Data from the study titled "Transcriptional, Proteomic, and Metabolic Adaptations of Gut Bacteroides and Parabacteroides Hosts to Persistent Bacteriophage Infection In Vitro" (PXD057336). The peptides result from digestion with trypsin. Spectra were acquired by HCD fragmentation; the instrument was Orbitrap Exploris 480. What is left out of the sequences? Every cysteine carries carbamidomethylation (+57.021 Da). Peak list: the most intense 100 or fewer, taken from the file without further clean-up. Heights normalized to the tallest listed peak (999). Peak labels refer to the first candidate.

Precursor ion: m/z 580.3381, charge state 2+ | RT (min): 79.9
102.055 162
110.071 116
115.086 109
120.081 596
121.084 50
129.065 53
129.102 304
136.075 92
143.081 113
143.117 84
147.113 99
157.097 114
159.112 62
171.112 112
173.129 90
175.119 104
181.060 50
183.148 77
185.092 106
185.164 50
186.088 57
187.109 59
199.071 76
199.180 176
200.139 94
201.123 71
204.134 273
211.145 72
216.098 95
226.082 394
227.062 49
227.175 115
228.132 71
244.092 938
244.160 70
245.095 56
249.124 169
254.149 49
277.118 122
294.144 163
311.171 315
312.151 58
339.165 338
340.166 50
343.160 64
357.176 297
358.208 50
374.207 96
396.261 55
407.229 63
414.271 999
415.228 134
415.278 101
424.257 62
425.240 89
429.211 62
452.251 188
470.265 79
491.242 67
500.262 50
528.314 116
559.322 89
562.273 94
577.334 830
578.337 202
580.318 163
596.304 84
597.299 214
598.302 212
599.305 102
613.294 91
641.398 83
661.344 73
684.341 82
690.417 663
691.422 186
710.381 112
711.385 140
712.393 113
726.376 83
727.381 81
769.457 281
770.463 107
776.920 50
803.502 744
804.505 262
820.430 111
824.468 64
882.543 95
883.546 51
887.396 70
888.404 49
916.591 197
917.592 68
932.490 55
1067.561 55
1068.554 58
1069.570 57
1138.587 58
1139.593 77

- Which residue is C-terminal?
  That is lysine (K).

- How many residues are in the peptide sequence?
  Number of residues: 10.

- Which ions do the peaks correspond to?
  y1 +K at 147.113 | y2 +G at 204.134 | y4 +PI at 414.271 | y5 +Y at 577.334 | y6 +I at 690.417 | y7 +L at 803.502 | y8 +I at 916.591 | b2 +EN at 244.092 | b3 +I at 357.176 | b4 +L at 470.265 | y1-H2O at 129.102 | y2-NH3 at 187.109 | y4-H2O at 396.261 | b2-H2O at 226.082 | b3-H2O at 339.165 | b4-H2O at 452.251 | a1 at 102.055 | a2 at 216.098 | int. IG-CO at 143.117 | int. IG at 171.112 | int. PI-CO at 183.148 | int. IL-CO at 199.180 | int. NI-CO at 200.139 | int. PI at 211.145 | int. IL at 227.175 | int. NI at 228.132 | int. IYP at 374.207 | imm Y at 136.075 | b2 iso1 at 245.095 | b3-H2O iso1 at 340.166 | y4 iso1 at 415.278 | y5 iso1 at 578.337 | y6 iso1 at 691.422 | y7 iso1 at 804.505 | y8 iso1 at 917.592

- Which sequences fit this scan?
  ENILIYPIGK - almost certain
Probably co-isolated: EFIGAIIGPGGK (2+), giving b2 at 277.118 | y4 at 358.208 | y5 at 415.228 | y6 at 528.314 | y7 at 641.398 | y9 at 769.457 | y10 at 882.543